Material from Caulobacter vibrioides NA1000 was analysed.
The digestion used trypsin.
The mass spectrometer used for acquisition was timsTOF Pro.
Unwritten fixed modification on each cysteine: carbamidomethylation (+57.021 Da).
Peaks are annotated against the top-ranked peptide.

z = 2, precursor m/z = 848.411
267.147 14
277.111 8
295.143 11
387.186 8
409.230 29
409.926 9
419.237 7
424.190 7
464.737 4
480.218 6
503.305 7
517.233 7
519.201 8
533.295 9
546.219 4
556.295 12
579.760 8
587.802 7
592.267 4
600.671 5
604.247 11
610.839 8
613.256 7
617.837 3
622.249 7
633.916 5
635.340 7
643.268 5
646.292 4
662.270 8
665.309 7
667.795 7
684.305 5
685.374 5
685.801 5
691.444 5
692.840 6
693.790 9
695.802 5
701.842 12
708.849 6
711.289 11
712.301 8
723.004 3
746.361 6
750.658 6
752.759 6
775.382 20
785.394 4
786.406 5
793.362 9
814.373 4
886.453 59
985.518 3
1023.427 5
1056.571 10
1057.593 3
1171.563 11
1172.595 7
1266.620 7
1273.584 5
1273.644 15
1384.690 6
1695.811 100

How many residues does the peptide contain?
The peptide has 14 residues.

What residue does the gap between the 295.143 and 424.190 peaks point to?
Gap: 129.047 | Match: glutamate (E) | Residue mass: 129.043

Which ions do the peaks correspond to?
267.147 -> a2+, 295.143 -> b2+, 387.186 -> internal TDAV, 409.230 -> y3+, 424.190 -> b3+, 556.295 -> y4+, 622.249 -> b5-H2O+, 692.840 -> y12-NH3++, 711.289 -> b6+, 785.394 -> y6+, 886.453 -> y7+, 985.518 -> y8+, 1056.571 -> y9+, 1171.563 -> y10+, 1695.811 -> parent+

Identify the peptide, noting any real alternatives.
FFETDAVTTQFRPH, probability 0.99